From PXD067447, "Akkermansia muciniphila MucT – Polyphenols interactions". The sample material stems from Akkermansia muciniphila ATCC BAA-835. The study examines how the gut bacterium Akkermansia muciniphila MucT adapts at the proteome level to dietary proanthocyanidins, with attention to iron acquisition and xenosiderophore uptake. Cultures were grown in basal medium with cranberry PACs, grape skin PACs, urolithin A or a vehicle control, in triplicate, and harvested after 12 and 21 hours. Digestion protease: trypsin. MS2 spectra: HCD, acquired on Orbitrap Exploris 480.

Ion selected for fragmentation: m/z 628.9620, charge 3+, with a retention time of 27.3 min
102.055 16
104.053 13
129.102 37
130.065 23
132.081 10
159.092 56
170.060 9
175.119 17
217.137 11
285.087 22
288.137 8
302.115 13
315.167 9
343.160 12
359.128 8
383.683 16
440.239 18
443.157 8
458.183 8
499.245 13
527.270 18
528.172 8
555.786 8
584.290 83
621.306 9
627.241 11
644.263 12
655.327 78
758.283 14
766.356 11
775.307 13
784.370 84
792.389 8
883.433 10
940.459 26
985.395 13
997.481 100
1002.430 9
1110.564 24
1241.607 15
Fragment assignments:
- y1+ +R, 175.119
- y4+ +GAH, 440.239
- y5+ +S, 527.270
- y6+ +G, 584.290
- y7+ +A, 655.327
- y8+ +E, 784.370
- y9+ +V, 883.433
- y10+ +G, 940.459
- y11+ +G, 997.481
- y11++, 499.245
- y12+ +I, 1110.564
- y12++, 555.786
- y13+ +M, 1241.607
- y13++, 621.306
- y17++, 792.389
- b2+ +WD, 302.115
- b6+, 644.263
- b7+ +M, 775.307
- b10+ +IGG, 1002.430
- y8-H2O+, 766.356
- y8-H2O++, 383.683
- GVM internal, 288.137
- GEGV internal, 343.160
- imm E, 102.055
- imm M, 104.053
- imm W, 159.092
Possible peptides:
1) WDGEGVMIGGVEAGSGAHR, probability 0.99
Modifications: none
Molecular formula: C79H121N25O27S
Calculated monoisotopic mass: 1883.8584 Da
Protein's organism: Akkermansia muciniphila
Measured neutral mass: 1883.864 Da
Residues the ladder does not order: W1-D2, G3-V6, G16-H18